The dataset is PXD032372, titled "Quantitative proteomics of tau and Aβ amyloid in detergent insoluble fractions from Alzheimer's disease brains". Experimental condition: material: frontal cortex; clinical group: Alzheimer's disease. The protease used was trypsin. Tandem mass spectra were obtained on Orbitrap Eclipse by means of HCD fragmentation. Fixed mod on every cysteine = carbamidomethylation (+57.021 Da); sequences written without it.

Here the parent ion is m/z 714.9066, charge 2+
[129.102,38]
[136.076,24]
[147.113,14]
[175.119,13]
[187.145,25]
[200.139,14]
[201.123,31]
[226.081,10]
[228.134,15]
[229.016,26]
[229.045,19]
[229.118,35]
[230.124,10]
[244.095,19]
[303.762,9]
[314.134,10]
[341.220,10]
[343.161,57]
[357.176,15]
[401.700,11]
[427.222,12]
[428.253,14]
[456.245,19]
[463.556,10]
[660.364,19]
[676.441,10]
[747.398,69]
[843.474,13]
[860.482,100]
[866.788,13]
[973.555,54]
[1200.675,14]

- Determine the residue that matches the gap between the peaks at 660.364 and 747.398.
  It works out to 87.034, which fits serine (S) (residue mass 87.032).

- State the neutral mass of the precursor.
  The calculation (m/z − 1.00728) × 2 returns 1427.799 Da.

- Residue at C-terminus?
  Residue: lysine (K).

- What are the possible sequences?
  {"VENLLLSNQGTIK": 0.99}

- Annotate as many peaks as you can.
  y1-H2O 129.102, y1 147.113, int. NL-CO 200.139, a2 201.123, int. EN-H2O 226.081, int. NL 228.134, b2 229.118, b2 M+1 230.124, int. EN 244.095, int. NLL 341.220, b3 343.161, int. ENL 357.176, a4 428.253, b4 456.245, y6 660.364, y7 747.398, y8 860.482

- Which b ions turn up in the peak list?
  b2, b3 and b4.